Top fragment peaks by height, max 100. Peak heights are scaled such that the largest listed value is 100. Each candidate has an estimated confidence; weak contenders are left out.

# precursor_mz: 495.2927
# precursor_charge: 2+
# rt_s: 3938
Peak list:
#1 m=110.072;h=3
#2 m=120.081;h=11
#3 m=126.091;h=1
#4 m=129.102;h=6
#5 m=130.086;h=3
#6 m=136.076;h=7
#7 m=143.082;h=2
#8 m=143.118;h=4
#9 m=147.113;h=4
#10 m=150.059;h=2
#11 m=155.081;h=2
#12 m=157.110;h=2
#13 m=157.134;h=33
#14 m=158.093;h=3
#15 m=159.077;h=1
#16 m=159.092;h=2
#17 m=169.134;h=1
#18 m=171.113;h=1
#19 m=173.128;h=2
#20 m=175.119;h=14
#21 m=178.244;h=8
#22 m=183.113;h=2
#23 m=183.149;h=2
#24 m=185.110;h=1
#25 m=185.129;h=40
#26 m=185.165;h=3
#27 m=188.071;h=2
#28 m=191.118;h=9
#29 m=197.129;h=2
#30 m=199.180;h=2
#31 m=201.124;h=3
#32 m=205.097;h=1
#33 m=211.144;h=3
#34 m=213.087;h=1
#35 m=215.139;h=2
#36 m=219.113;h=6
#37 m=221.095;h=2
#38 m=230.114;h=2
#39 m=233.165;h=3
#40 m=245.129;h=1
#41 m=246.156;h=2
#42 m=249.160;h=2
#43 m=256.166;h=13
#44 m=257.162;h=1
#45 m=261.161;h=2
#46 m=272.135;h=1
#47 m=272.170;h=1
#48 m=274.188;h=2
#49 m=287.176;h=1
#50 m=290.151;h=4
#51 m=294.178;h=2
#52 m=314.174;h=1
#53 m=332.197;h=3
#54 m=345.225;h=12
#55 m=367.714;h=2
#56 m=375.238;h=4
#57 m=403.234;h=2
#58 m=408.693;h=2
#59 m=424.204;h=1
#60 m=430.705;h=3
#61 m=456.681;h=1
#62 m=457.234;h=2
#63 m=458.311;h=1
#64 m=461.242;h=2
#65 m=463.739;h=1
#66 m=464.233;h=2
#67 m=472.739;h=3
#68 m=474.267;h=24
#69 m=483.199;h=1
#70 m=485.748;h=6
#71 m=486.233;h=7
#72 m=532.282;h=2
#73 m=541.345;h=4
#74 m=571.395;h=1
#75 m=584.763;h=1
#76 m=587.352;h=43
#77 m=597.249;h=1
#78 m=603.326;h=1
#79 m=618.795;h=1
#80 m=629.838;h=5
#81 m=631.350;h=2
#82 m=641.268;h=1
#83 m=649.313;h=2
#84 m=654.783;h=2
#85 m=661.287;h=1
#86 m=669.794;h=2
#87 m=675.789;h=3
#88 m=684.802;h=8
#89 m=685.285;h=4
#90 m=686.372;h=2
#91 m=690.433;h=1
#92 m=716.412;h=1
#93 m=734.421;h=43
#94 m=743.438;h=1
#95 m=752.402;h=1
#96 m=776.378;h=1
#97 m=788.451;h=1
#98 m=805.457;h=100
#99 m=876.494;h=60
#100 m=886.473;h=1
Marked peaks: 175.119 (y1 +R), 274.188 (y2 +V), 345.225 (y3 +A), 474.267 (y4 +E), 587.352 (y5 +L), 294.178 (y5²⁺), 734.421 (y6 +F), 367.714 (y6²⁺), 805.457 (y7 +A), 876.494 (y8 +A), 185.129 (b2 +IA), 256.166 (b3 +A), 403.234 (b4 +F), 157.110 (y1-H2O), 158.093 (y1-NH3), 257.162 (y2-NH3), 716.412 (y6-H2O), 157.134 (a2), 375.238 (a4), 143.082 (internal AA), 143.118 (internal AV-CO), 171.113 (internal AV), 191.118 (internal AF-CO), 219.113 (internal AF), 233.165 (internal FL-CO), 261.161 (internal FL), 290.151 (internal AAF), 314.174 (internal LEA), 332.197 (internal AFL), 461.242 (internal AFLE), 120.081 (immonium F)
Rank 1: IAAFLEAVR (confidence 0.99)
Chemical formula: C46H76N12O12 | Theoretical neutral mass: 988.5706 Da | Precursor error: +0.3 ppm | Matched intensity: 73% | Backbone bonds with an ion: 8 of 8 | Order not shown by the fragments: none

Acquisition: This sample is of Moorella thermoacetica ATCC 39073 origin. Conditions of this sample: strain: ATCC 39073. Enzyme: trypsin. The peptide ions were fragmented by HCD; the mass spectrometer was Orbitrap Fusion Lumos.